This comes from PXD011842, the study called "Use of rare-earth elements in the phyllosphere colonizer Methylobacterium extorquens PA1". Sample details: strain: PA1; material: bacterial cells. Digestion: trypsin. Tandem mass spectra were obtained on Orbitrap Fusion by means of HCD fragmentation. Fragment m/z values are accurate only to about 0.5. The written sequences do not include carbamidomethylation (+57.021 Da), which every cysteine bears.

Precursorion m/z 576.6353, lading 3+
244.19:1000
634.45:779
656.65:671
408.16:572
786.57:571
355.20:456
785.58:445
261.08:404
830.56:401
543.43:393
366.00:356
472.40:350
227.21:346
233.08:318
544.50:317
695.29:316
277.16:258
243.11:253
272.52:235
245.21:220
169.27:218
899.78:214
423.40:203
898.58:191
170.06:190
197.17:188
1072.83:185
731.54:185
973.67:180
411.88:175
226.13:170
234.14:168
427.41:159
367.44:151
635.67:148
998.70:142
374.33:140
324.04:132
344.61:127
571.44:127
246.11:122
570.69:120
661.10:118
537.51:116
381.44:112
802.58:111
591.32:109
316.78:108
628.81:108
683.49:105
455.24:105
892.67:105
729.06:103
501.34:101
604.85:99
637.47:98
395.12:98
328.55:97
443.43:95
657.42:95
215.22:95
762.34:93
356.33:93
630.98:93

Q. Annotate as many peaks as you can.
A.
244.19,y2
472.40,y4
543.43,y5
272.52,y5²⁺
656.65,y6
785.58,y7
898.58,y8
661.10,y12²⁺
261.08,b2
408.16,b3
634.45,b5
731.54,b6
830.56,b7
628.81,b11²⁺
243.11,b2-H2O
233.08,a2

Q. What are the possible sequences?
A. MEFPEPVIEIAVEPK (confidence 0.99)